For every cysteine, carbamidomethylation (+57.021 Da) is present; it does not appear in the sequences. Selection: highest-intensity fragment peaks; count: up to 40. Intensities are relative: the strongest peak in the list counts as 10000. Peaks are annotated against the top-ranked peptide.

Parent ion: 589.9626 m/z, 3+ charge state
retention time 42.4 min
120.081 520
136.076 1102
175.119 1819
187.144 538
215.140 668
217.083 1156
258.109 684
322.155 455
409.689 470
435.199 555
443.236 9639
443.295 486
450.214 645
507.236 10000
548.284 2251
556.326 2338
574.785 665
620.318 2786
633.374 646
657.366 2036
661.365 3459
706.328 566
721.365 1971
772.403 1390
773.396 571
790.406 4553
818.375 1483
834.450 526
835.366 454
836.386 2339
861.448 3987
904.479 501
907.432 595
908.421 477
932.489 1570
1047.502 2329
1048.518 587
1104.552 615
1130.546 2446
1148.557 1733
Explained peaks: [(175.119, "y1"), (322.155, "y2"), (450.214, "y3"), (507.236, "y4"), (620.318, "y5"), (721.365, "y6"), (836.386, "y7"), (907.432, "y8"), (435.199, "b3"), (548.284, "b4"), (661.365, "b5"), (790.406, "b6"), (861.448, "b7"), (932.489, "b8"), (1047.502, "b9"), (1148.557, "b10"), (574.785, "b10^2"), (443.236, "y4-64"), (556.326, "y5-64"), (657.366, "y6-64"), (818.375, "y7-18"), (409.689, "y7-18^2"), (772.403, "b6-18"), (773.396, "b6-17"), (1130.546, "b10-18"), (633.374, "a5"), (187.144, "internal-TI-28"), (215.140, "internal-TI"), (217.083, "internal-DT"), (258.109, "internal-AAD"), (136.076, "Y immonium")]
Peptide: YRDLIEAADTIGQM[Oxidation]R (0.99)
Modified residues: oxidation on M14
Chemical formula: C74H122N22O26S
Error: +2.2 ppm
Cleavages seen: 12 of 14
Source protein: Conserved oligomeric Golgi complex subunit 1 (COG1, Q8WTW3)
Location: 56-70
Observed mass: 1766.866 Da
Order not shown by the fragments: Y1-D3

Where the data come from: Sample source (organism): Homo sapiens. Protein cleavage by trypsin. Method used for fragmentation: HCD.